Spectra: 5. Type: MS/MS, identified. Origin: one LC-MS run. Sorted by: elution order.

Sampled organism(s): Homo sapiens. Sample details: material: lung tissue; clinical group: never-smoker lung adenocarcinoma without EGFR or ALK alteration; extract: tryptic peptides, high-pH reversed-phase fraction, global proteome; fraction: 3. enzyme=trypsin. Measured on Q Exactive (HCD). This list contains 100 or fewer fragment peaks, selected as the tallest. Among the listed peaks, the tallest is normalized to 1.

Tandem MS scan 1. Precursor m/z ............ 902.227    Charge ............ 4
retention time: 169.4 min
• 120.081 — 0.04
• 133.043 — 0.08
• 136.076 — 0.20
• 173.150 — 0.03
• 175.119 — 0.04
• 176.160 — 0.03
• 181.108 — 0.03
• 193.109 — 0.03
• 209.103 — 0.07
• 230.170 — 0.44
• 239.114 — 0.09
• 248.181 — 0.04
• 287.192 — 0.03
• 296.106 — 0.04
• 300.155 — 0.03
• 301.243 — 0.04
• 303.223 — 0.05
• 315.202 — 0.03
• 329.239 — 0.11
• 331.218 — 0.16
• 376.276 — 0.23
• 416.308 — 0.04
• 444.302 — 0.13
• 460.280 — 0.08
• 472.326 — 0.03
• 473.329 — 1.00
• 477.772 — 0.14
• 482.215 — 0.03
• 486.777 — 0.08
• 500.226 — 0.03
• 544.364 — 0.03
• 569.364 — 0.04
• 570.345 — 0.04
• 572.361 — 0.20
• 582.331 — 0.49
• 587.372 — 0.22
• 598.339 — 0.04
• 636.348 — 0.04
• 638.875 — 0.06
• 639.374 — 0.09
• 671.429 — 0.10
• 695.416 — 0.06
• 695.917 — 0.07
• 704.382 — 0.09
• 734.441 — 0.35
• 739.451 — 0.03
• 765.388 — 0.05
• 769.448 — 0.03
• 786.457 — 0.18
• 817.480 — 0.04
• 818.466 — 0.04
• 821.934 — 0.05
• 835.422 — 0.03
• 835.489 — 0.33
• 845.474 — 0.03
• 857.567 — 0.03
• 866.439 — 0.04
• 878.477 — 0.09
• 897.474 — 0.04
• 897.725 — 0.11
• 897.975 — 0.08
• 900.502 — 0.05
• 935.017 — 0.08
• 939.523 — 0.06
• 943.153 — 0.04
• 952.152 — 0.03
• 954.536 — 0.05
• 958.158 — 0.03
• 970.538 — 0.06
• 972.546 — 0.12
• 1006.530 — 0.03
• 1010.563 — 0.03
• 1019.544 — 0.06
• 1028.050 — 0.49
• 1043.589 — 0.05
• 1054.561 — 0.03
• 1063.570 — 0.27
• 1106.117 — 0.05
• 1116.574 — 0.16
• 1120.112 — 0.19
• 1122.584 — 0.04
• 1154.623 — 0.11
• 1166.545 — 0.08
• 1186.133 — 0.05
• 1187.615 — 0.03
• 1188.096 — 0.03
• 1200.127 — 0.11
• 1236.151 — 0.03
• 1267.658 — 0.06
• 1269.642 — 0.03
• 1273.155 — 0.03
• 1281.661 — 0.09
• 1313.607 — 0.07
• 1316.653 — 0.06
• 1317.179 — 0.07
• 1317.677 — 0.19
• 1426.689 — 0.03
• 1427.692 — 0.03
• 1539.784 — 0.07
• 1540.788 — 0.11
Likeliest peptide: [TMT6plex]-TIQVDNTDAEGRLILADALC[Carbamidomethyl]YAHTFNPK[TMT6plex] picked at isotope +1
Probability correct: 99%
Monoisotopic mass: 3603.8761 Da
Residues the ladder does not order: T7-D8, G11-R12
Annotation:
- y1+, 376.28
- y2+, 473.33
- y3+, 587.37
- y4+, 734.44
- y5+, 835.49
- y6+, 972.55
- y6++, 486.78
- y7+, 1043.59
- b1+, 331.22
- b2+, 444.30
- b3+, 572.36
- b4+, 671.43
- b5+, 786.46
- b6+, 900.50
- b8+, 1116.57
- b9+, 1187.62
- b10+, 1316.65
- b12++, 765.39
- b13++, 821.93
- b14++, 878.48
- b15++, 935.02
- b16++, 970.54
- b17++, 1028.05
- b18++, 1063.57
- b19++, 1120.11
- b20++, 1200.13
- b21++, 1281.66
- b22++, 1317.18
- y3-H2O+, 569.36
- y3-NH3+, 570.35
- y5-H2O+, 817.48
- y5-NH3+, 818.47
- y6-H2O+, 954.54
- y6-H2O++, 477.77
- y20-H2O++, 1236.15
- b17-NH3++, 1019.54
- b18-H2O++, 1054.56
- b21-NH3++, 1273.16
- a1+, 303.22
- a2+, 416.31
- a3+, 544.36
- p-H2O++++, 897.47
- p-NH3++++, 897.73
- int AH-CO, 181.11
- int AH, 209.10
- int HT, 239.11
- int LAD, 300.16
- int HTFN, 500.23
- Imm-F, 120.08
- Imm-C(cam), 133.04
- Imm-Y, 136.08
- tag ion, 230.17
- p-NH3++++ iso1, 897.98
- b22++ iso1, 1317.68

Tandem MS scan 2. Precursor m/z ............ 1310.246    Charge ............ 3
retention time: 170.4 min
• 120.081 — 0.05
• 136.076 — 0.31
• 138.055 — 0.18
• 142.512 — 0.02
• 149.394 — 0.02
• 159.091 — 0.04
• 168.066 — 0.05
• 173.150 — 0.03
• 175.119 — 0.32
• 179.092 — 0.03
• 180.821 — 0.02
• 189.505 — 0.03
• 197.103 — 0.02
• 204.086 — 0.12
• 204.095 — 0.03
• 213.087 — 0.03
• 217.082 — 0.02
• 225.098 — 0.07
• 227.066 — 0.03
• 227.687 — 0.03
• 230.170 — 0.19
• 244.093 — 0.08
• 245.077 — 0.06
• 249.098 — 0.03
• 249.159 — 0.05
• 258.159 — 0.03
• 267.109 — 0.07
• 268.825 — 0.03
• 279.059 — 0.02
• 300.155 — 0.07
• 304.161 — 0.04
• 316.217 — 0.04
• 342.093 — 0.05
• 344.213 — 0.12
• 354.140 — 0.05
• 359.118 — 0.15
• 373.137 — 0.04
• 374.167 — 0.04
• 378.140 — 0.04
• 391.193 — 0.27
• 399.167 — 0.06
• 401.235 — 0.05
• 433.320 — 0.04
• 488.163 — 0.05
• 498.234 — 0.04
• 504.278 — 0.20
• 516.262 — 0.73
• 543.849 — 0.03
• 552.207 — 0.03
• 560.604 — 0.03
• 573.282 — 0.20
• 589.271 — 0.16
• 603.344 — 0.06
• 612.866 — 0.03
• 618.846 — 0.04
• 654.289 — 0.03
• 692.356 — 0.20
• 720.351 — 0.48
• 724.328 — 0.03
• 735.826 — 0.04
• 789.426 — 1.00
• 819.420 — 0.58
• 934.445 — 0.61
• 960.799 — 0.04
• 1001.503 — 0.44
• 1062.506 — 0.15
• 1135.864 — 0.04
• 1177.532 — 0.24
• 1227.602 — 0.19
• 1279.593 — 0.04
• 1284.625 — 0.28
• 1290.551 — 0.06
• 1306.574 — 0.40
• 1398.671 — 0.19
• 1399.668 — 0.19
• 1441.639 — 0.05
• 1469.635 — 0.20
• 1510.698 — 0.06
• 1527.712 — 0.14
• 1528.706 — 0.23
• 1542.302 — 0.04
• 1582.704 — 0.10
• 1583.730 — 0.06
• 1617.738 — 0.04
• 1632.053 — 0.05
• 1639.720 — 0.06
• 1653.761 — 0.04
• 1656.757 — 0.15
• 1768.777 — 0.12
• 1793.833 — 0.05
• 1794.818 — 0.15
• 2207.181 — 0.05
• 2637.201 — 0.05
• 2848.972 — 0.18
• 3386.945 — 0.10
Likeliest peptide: [TMT6plex]-NGDGFVDQDEYIADMFSHEENGPEPDWVLSER picked at isotope +2
Probability correct: 95%
Monoisotopic mass: 3925.7216 Da
Residues the ladder does not order: I12-A13, M15-H18, P23-E24, P25-D26
Annotation:
- y1+, 175.12
- y2+, 304.16
- y3+, 391.19
- y4+, 504.28
- y5+, 603.34
- y6+, 789.43
- y8+, 1001.50
- y10+, 1227.60
- y11+, 1284.63
- y12+, 1398.67
- y13+, 1527.71
- y14+, 1656.76
- b1+, 344.21
- b2+, 401.24
- b3+, 516.26
- b4+, 573.28
- b5+, 720.35
- b6+, 819.42
- b7+, 934.45
- b8+, 1062.51
- b9+, 1177.53
- b10+, 1306.57
- b11+, 1469.64
- b13+, 1653.76
- b14+, 1768.78
- y3-NH3+, 374.17
- y14-NH3+, 1639.72
- a1+, 316.22
- a5+, 692.36
- a11+, 1441.64
- int SH-CO, 197.10
- int PD, 213.09
- int SE, 217.08
- int SH, 225.10
- int DE-H2O, 227.07
- int DQ, 244.09
- int DE, 245.08
- int HE-H2O, 249.10
- int HE, 267.11
- int IAD, 300.16
- int SHE, 354.14
- int DQD, 359.12
- int QDE, 373.14
- int PDW, 399.17
- int DQDE, 488.16
- int PDWV, 498.23
- int PEPDWV, 724.33
- Imm-F, 120.08
- Imm-Y, 136.08
- Imm-W, 159.09
- tag ion, 230.17
- y12+ iso1, 1399.67
- y13+ iso1, 1528.71

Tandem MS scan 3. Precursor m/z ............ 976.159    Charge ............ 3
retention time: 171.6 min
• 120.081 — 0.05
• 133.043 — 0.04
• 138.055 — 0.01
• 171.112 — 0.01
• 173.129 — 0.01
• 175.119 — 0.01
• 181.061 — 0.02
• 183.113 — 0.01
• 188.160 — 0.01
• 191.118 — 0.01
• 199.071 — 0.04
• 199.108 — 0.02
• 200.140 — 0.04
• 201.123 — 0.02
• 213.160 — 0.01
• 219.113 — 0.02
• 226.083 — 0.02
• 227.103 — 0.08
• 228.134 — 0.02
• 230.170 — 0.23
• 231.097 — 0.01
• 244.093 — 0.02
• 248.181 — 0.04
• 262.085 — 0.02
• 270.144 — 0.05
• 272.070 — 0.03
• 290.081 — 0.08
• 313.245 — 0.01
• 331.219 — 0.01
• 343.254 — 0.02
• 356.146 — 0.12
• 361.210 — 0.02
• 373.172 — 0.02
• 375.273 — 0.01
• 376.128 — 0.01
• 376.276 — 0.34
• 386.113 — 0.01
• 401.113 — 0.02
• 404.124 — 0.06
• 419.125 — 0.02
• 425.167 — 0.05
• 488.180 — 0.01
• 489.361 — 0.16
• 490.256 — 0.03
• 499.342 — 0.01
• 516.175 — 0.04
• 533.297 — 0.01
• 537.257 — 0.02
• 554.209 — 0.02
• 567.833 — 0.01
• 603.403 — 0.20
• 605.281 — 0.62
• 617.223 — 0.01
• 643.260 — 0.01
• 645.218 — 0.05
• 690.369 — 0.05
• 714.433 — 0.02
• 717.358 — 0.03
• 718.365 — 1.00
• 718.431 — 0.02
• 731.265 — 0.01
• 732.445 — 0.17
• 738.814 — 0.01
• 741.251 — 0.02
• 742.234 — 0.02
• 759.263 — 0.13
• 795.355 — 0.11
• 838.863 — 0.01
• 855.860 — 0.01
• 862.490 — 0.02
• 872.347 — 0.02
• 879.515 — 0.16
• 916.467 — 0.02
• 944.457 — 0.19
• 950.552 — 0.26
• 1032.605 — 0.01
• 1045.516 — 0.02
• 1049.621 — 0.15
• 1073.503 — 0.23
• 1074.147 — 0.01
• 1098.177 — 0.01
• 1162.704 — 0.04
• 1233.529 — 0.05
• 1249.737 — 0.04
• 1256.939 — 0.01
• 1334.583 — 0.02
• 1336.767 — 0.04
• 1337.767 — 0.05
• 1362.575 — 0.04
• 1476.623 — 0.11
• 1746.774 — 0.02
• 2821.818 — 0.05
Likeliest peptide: [TMT6plex]-MEDIPEEC[Carbamidomethyl]ENISSLVAFENLK[TMT6plex] picked at isotope +1
Probability correct: 99%
Monoisotopic mass: 2924.4553 Da
Residues the ladder does not order: P5-E6
Annotation:
- y1+, 376.28
- y2+, 489.36
- y3+, 603.40
- y4+, 732.45
- y5+, 879.52
- y6+, 950.55
- y7+, 1049.62
- y8+, 1162.70
- y9+, 1249.74
- y10+, 1336.77
- b1+, 361.21
- b2+, 490.26
- b3+, 605.28
- b4+, 718.37
- b6+, 944.46
- b7+, 1073.50
- b8+, 1233.53
- b9+, 1362.58
- b10+, 1476.62
- y4-H2O+, 714.43
- y5-NH3+, 862.49
- a4+, 690.37
- a6+, 916.47
- a9+, 1334.58
- int VA, 171.11
- int IS-CO, 173.13
- int IS-H2O, 183.11
- int AF-CO, 191.12
- int PE-CO, 199.11
- int NI-CO, 200.14
- int IS, 201.12
- int LV, 213.16
- int AF, 219.11
- int EN-H2O, 226.08
- int PE, 227.10
- int NI, 228.13
- int EN, 244.09
- int EC[Carbamidomethyl]-CO, 262.09
- int EC[Carbamidomethyl]-H2O, 272.07
- int EC[Carbamidomethyl], 290.08
- int PEE, 356.15
- int C[Carbamidomethyl]EN-H2O, 386.11
- int EEC[Carbamidomethyl]-H2O, 401.11
- int C[Carbamidomethyl]EN, 404.12
- int EEC[Carbamidomethyl], 419.13
- int PEEC[Carbamidomethyl], 516.18
- int PEEC[Carbamidomethyl]E, 645.22
- int PEEC[Carbamidomethyl]EN, 759.26
- Imm-F, 120.08
- Imm-C(cam), 133.04
- tag ion, 230.17
- y10+ iso1, 1337.77

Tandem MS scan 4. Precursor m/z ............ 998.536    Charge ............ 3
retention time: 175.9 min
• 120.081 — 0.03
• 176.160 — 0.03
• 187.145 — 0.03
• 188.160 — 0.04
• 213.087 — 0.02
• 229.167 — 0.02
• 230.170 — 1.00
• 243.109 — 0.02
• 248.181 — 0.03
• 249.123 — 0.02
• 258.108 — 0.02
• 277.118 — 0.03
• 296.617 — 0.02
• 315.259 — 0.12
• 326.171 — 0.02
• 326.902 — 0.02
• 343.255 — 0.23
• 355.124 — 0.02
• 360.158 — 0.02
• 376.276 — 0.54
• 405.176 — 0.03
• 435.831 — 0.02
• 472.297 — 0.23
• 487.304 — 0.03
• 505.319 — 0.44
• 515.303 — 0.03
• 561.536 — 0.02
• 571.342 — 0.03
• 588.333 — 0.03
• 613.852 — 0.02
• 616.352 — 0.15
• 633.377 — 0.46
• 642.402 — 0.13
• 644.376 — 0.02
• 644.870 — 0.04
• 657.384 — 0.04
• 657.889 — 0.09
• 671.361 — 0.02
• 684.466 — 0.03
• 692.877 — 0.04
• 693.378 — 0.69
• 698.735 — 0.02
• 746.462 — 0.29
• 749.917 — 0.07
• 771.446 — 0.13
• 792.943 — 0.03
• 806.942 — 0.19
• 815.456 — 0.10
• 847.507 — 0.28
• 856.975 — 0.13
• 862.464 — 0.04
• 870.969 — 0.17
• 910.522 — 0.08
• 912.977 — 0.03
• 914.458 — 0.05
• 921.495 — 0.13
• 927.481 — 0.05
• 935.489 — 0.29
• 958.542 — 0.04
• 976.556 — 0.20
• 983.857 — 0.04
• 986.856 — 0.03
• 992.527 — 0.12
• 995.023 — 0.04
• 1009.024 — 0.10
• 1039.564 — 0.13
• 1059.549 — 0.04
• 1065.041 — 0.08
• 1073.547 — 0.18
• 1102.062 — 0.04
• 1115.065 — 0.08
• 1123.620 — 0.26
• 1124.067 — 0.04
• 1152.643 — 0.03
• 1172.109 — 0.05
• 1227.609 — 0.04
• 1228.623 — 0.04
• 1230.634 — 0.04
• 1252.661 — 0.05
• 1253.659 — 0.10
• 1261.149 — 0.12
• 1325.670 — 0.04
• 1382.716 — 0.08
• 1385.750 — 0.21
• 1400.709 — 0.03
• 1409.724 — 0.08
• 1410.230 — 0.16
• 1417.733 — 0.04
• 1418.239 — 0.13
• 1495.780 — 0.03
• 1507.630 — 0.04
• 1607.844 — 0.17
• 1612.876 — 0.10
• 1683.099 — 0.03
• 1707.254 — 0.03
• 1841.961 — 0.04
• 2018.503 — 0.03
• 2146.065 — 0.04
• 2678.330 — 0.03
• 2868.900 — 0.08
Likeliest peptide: [TMT6plex]-IEGLERELTDLNQEFETLQEK[TMT6plex] picked at isotope +1
Probability correct: 99%
Monoisotopic mass: 2991.5806 Da
Residues the ladder does not order: G3-L4, R6-D10
Annotation:
- y1+, 376.28
- y2+, 505.32
- y3+, 633.38
- y4+, 746.46
- y5+, 847.51
- y6+, 976.56
- y7+, 1123.62
- y8+, 1252.66
- y11+, 1607.84
- y19++, 1261.15
- y20++, 1325.67
- b1+, 343.26
- b2+, 472.30
- b4+, 642.40
- b5+, 771.45
- b10+, 1385.75
- b10++, 693.38
- b11++, 749.92
- b12+, 1612.88
- b12++, 806.94
- b13++, 870.97
- b14++, 935.49
- b15++, 1009.02
- b16++, 1073.55
- b17++, 1124.07
- y2-H2O+, 487.30
- y3-NH3+, 616.35
- y6-H2O+, 958.54
- b6-NH3+, 910.52
- b7-NH3+, 1039.56
- b8-NH3+, 1152.64
- b13-NH3++, 862.46
- b16-NH3++, 1065.04
- b17-H2O++, 1115.07
- b18-NH3++, 1172.11
- a1+, 315.26
- p-NH3+++, 992.53
- int NQ, 243.11
- int EF-CO, 249.12
- int QE, 258.11
- int EF, 277.12
- int QEF, 405.18
- Imm-F, 120.08
- tag ion, 230.17
- y8+ iso1, 1253.66

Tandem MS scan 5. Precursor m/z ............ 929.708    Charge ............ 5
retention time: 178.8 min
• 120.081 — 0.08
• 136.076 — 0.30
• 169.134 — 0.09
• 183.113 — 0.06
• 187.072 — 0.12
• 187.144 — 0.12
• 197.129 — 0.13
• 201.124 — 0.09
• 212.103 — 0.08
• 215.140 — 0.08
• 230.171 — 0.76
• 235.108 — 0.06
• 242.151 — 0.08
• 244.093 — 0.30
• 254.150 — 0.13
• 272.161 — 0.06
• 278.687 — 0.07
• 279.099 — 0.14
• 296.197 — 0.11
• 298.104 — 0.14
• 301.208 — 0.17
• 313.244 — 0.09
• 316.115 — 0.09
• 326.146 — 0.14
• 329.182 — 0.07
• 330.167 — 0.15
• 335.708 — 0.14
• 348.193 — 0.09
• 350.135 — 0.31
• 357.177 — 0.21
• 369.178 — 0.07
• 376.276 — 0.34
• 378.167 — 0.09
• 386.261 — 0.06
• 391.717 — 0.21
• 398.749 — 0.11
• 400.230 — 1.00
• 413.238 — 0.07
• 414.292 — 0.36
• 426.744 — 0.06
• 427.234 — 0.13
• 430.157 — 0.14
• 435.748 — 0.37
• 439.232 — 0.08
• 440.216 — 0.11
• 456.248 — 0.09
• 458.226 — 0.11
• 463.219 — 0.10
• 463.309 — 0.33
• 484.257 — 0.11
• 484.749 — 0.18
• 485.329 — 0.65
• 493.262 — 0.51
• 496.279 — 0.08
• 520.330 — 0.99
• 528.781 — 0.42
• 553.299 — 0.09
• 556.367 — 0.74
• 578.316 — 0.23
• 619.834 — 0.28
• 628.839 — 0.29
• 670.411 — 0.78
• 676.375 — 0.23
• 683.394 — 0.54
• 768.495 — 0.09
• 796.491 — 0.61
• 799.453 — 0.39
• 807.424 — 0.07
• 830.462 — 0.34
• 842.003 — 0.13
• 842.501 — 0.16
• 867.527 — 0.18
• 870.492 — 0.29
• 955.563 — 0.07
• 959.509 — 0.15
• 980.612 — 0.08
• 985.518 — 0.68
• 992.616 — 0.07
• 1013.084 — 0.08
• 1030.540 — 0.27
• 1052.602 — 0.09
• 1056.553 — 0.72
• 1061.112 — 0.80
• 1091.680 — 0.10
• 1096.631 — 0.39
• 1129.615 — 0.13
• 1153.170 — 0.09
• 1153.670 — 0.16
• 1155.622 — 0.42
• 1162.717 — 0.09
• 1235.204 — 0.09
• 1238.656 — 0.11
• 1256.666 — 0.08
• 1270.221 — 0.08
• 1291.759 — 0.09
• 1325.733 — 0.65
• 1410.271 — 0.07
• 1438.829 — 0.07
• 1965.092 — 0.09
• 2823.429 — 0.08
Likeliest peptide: [TMT6plex]-AIAANEADAVTLDAGLVYDAYLAPNNLK[TMT6plex]PVVAEFYGSK[TMT6plex] picked at isotope +3
Probability correct: 99%
Monoisotopic mass: 4640.4986 Da
Residues the ladder does not order: L12-D19, A20-Y21, P24-N25, N26-L27, P29-V30
Annotation:
- y1+, 376.28
- y2+, 463.31
- y3+, 520.33
- y4+, 683.39
- y5+, 830.46
- y6+, 959.51
- y7+, 1030.54
- y8+, 1129.62
- y10+, 1325.73
- y11++, 842.00
- y13++, 955.56
- y15++, 1061.11
- y16++, 1096.63
- y17++, 1153.17
- y19++, 1270.22
- b1+, 301.21
- b2+, 414.29
- b3+, 485.33
- b4+, 556.37
- b5+, 670.41
- b6+, 799.45
- b7+, 870.49
- b8+, 985.52
- b9+, 1056.55
- b10+, 1155.62
- b11+, 1256.67
- y15-NH3++, 1052.60
- b11-H2O+, 1238.66
- a7+, 842.50
- int PV-CO, 169.13
- int VT-H2O, 183.11
- int AD, 187.07
- int TL-CO, 187.14
- int PV, 197.13
- int VT, 201.12
- int PN, 212.10
- int TL, 215.14
- int AY, 235.11
- int AGL, 242.15
- int NE, 244.09
- int AVT-H2O, 254.15
- int AVT, 272.16
- int YD, 279.10
- int PVV, 296.20
- int EAD-H2O, 298.10
- int EAD, 316.12
- int PNN, 326.15
- int TLD, 330.17
- int AYL, 348.19
- int YDA, 350.14
- int ADAV, 357.18
- int VYD, 378.17
- int NEAD, 430.16
- int PNNL, 439.23
- int DAYL, 463.22
- int PVVAE, 496.28
- int PNNLK[TMT6plex], 796.49
- Imm-F, 120.08
- Imm-Y, 136.08
- tag ion, 230.17
- y17++ iso1, 1153.67